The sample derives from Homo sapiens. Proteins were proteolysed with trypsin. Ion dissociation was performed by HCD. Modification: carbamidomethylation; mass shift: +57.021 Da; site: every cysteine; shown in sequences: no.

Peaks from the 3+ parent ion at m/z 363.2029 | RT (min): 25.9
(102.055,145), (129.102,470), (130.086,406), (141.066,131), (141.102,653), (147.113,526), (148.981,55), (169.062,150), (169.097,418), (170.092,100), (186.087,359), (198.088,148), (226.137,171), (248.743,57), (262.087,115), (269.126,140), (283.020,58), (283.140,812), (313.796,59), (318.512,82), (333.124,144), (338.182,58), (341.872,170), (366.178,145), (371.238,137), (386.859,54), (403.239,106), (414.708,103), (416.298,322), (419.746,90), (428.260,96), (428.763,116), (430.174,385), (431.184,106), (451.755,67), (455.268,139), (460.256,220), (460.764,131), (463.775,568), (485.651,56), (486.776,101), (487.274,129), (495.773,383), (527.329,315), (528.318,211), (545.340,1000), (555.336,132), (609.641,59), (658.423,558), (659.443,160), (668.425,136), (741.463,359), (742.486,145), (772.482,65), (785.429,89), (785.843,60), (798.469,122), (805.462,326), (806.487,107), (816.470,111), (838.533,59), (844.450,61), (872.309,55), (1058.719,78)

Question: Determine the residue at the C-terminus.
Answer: The residue is lysine (K).

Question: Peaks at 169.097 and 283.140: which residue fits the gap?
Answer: Spacing 114.043 -> asparagine (N), residue mass 114.043.

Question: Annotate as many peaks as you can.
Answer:
y1	147.113
y3	416.298
y4	545.340
y5	658.423
y6	805.462
y7²⁺	460.256
y8²⁺	495.773
b2	169.097
b3	283.140
b4	430.174
b7²⁺	414.708
y1-H2O	129.102
y1-NH3	130.086
y4-H2O	527.329
y4-NH3	528.318
y6-CH4SO	741.463
y8-CH4SO²⁺	463.775
b4-CH4SO	366.178
a2	141.102
precursor-CH4SO³⁺	341.872
int(AN)	186.087
int(NM[Oxidation])	262.087
int(ANM[Oxidation])	333.124
immonium E	102.055

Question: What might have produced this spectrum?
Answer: PANM[Oxidation]LERLK (prob. 0.99)

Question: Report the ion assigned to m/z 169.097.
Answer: The ion at m/z 169.097 is b2, corresponding to the first 2 residues (PA), charge 1+.

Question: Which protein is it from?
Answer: N-alpha-acetyltransferase 15, NatA auxiliary subunit (NAA15, Q9BXJ9), residues 270 to 278.